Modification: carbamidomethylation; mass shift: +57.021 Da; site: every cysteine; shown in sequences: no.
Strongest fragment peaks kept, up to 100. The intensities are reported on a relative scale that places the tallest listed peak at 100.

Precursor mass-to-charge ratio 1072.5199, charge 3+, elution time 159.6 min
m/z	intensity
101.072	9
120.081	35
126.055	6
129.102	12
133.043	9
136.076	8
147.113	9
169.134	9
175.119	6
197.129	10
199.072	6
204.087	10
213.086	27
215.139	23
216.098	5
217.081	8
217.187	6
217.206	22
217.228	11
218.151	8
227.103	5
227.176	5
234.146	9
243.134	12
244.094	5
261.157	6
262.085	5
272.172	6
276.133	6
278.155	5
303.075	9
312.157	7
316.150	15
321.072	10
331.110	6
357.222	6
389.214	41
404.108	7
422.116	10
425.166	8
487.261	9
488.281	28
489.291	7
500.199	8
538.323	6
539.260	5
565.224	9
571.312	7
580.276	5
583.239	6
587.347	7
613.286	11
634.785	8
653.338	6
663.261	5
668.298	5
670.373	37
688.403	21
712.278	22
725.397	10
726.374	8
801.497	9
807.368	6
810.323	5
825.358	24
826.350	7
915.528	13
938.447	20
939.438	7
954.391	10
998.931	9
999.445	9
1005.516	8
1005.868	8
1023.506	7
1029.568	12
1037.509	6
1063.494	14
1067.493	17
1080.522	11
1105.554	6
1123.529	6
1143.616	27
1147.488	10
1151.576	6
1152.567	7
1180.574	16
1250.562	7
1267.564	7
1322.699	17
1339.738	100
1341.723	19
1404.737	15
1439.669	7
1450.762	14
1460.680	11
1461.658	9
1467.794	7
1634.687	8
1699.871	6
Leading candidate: EIPDPDSAELLCCTFQPVNNNLTVVGNAK
Estimated confidence: very strong, 98%
Close rivals: none found
Molecular formula: C137H219N37O48S2; Theoretical neutral mass: 3214.5275 Da; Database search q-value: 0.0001; Protein: WD repeat-containing protein 13 (WDR13, Q9H1Z4); Location: 254-282; Measured neutral mass: 3214.538 Da; Stretches of unproven order: E1-I2, P3-A8, E9-L10, C12-F15, P17-V18, N21-L22, G26-N27
Peak annotations:
imm(Q) 101.07
imm(F) 120.08
y1-H2O 129.10
imm(C(cam)) 133.04
y1 147.11
int. PV-CO 169.13
int. PV 197.13
int. PD 213.09
a2 215.14
y2 218.15
int. LL 227.18
b2 243.13
int. CT 262.09
int. FQ 276.13
int. CC 321.07
y4 389.21
int. CCT-H2O 404.11
int. CCT 422.12
int. PDPD 425.17
y5 488.28
int. PDSAE 500.20
int. PVNNN 539.26
int. PDPDSA 583.24
y6 587.35
int. PDSAEL 613.29
y13^2 670.37
y7 688.40
y14-H2O^2 725.40
b8 825.36
y9 915.53
y10 1029.57
b10 1067.49
y11 1143.62
b11 1180.57
y13-NH3 1322.70
y13 1339.74
y14-NH3 1450.76
y14 1467.79

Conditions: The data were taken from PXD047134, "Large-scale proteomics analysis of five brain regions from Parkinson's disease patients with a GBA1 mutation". The origin of the sample is Homo sapiens. Non-targeted proteomics of post-mortem brain tissue from Parkinson's disease patients with a GBA1 mutation, idiopathic Parkinson's disease patients and matched controls. The study asks how protein levels and pathways differ between these groups across five brain regions. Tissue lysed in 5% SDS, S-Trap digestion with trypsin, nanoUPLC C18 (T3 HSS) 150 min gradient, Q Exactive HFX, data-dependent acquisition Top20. Sample conditions: material: brain tissue; clinical group: idiopathic Parkinson's disease. Protein digestion was performed with trypsin. Fragmentation was carried out by HCD.